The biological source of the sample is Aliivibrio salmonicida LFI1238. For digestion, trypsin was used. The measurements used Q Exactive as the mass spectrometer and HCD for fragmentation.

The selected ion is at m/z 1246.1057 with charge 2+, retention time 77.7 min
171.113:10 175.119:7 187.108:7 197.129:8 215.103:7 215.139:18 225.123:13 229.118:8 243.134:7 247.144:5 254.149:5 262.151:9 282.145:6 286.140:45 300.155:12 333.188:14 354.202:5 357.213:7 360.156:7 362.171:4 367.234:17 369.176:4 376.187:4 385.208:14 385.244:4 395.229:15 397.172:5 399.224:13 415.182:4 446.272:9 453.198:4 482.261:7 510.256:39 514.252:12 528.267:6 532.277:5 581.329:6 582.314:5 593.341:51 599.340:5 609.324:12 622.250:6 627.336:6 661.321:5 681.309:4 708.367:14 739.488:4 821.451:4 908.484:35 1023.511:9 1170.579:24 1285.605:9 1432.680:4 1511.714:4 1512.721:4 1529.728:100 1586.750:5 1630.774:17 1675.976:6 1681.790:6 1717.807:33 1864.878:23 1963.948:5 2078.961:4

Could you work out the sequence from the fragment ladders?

The neutral mass calculated from the precursor m/z 1246.1057 and charge 2+ is 2490.197 Da.

Beginning at water plus a proton (19.018), read the y ions from the C-terminus:
y1 175.119: +156.101 = R
y2 262.151: +87.032 = S
y3 333.188: +71.037 = A
y4 446.272: +113.084 = L/I
y5 593.341: +147.069 = F
y6 708.367: +115.026 = D
y7 821.451: +113.084 = L/I
y8 908.484: +87.033 = S
y9 1023.511: +115.027 = D
y10 1170.579: +147.068 = F
y11 1285.605: +115.026 = D
y12 1432.680: +147.075 = F
y13 1529.728: +97.048 = P
y14 1630.774: +101.046 = T
y15 1717.807: +87.033 = S
y16 1864.878: +147.071 = F
y17 1963.948: +99.070 = V
y18 2078.961: +115.013 = D
From the last y ion to the intact peptide (MH+): 412.24 = a gap that this step does not resolve

b series (read from the N-terminus; start 1.007, a proton):
b2 243.134: +242.127 = tentatively E + L/I, or K + N, order unknown
b3 300.155: +57.021 = G
b5 528.267: +228.112 = tentatively D + L/I, or E + V, or M + P, order unknown
b6 627.336: +99.069 = V

From b 300.155, y 2078.961 and the neutral mass: 113.10 = L/I

What the steps support is {242.127}GLDVFSTPFDFDSLDFLASR; they leave the rest open. L stands for leucine or isoleucine, which have the same mass.

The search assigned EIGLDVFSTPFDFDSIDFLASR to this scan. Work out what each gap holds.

Gap 242.127 -> EI (242.127)
Its calculated mass is 2490.195 Da, and the precursor gives 2490.197.

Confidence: almost certain, 99%
Assignments:
175.119	y1
262.151	y2
333.188	y3
446.272	y4
593.341	y5
708.367	y6
821.451	y7
908.484	y8
1023.511	y9
1170.579	y10
1285.605	y11
1432.680	y12
1529.728	y13
1630.774	y14
1717.807	y15
1864.878	y16
1963.948	y17
2078.961	y18
243.134	b2
300.155	b3
528.267	b5
627.336	b6
1511.714	y13-H2O
225.123	b2-H2O
282.145	b3-H2O
395.229	b4-H2O
510.256	b5-H2O
609.324	b6-H2O
215.139	a2
599.340	a6
171.113	int(IG)
187.108	int(DV-CO)
215.103	int(DV)
229.118	int(LD)
247.144	int(VF)
286.140	int(GLD)
360.156	int(PFD)
362.171	int(DVF)
376.187	int(IDF)
385.208	int(GLDV)
399.224	int(IGLD)
622.250	int(PFDFD)
1512.721	y13-H2O isotope